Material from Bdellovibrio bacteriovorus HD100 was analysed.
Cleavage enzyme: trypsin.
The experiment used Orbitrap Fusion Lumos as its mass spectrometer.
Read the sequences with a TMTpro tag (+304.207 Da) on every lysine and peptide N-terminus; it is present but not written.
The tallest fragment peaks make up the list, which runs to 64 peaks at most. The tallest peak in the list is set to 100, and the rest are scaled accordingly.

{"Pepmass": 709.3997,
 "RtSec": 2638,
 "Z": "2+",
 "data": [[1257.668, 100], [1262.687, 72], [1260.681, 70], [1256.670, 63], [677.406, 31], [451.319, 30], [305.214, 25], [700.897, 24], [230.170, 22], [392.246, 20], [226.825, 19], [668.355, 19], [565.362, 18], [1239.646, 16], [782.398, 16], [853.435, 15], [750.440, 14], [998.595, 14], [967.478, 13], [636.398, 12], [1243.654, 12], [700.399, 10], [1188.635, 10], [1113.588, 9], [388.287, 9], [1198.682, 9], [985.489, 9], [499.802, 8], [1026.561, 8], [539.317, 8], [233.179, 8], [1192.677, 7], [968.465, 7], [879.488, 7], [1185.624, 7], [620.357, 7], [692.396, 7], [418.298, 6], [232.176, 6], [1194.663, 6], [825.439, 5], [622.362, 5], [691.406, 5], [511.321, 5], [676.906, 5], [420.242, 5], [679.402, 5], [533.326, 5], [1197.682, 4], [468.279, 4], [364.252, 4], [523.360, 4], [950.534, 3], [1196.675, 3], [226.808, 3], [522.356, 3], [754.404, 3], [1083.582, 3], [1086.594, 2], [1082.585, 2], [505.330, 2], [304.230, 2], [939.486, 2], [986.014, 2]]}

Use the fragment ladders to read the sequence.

Given a precursor m/z of 709.3997 and a charge of 2+, the neutral mass equals 1416.785 Da.

For the y series, read from the C-terminus and start from water plus a proton (19.018):
y1 451.319: +432.301 = K(+304.21)
y2 565.362: +114.043 = N
y3 636.398: +71.036 = A
y4 750.440: +114.042 = N
y5 879.488: +129.048 = E
y6 1026.561: +147.073 = F
Gap from the last y ion to MH+: 391.23 = S with the terminal +304.21

From a start of one proton (1.007), the b ions read from the N-terminal end:
b1 392.246: +391.239 = S with the terminal +304.21
b2 539.317: +147.071 = F
b3 668.355: +129.038 = E
b4 782.398: +114.043 = N
b5 853.435: +71.037 = A
b6 967.478: +114.043 = N
From the last b ion to the whole peptide (MH+ - H2O): 432.30 = K(+304.21)

Match = SFENANK, mass (calc.) = 1416.786 Da.

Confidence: near certain, 99%
Fragment assignments: 451.319 y1, 565.362 y2, 636.398 y3, 750.440 y4, 879.488 y5, 1026.561 y6, 392.246 b1, 539.317 b2, 668.355 b3, 782.398 b4, 853.435 b5, 967.478 b6, 364.252 a1, 511.321 a2, 754.404 a4, 825.439 a5, 939.486 a6, 700.399 p-H2O(2+), 305.214 tag ion